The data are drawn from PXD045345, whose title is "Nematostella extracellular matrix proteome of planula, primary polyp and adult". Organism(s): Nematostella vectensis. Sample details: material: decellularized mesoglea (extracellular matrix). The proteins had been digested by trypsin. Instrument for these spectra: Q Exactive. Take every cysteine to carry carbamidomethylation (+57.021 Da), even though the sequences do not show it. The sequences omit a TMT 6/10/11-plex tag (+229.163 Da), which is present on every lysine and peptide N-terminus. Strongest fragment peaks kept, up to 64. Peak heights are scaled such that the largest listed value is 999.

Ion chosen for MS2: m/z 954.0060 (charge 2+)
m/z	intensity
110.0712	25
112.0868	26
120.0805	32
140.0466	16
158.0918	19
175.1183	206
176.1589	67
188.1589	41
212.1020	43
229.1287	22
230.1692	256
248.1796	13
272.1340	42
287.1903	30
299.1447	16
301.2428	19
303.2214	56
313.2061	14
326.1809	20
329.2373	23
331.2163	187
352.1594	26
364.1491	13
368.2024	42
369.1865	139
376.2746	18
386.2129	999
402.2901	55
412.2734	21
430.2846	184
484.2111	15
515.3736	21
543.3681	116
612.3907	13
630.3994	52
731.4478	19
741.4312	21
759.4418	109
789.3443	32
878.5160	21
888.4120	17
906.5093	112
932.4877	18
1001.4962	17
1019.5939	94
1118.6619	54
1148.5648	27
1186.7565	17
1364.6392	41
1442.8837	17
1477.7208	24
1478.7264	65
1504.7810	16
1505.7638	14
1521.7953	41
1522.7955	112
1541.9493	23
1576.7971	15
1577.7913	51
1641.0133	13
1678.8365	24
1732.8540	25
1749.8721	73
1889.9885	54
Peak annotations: y1 +R 175.1183; y3 +PN 386.2129; y7 789.3443; y8 +V 888.4120; y9 +L 1001.4962; y10 +F 1148.5648; y12 +SE 1364.6392; y13 +L 1477.7208; y14 +V 1576.7971; b1 +T 331.2163; b2 +V 430.2846; b3 +L 543.3681; b4 +S 630.3994; b5 +E 759.4418; b6 +F 906.5093; b7 +L 1019.5939; b8 +V 1118.6619; b12 1521.7953; y1-17 158.0918; y2-17 272.1340; y3-18 368.2024; y3-17 369.1865; y4-17 484.2111; b2-18 412.2734; b4-18 612.3907; b5-18 741.4312; a1 303.2214; a2 402.2901; a3 515.3736; a5 731.4478; a6 878.5160; internal PN 212.1020; internal SEF 364.1491; R-17 immonium 112.0868; F immonium 120.0805; tag ion 230.1692
Plausible peptides:
  TVLSEFLVSNSDPNR: 99%
Precursor mass error: -1.3 ppm
Matched intensity: 79%
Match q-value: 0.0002
Protein match: HHIP-like protein 1 (NEMVEDRAFT_v1g83517, A7RJ26)
Organism: Nematostella vectensis
Neutral mass: 1905.997 Da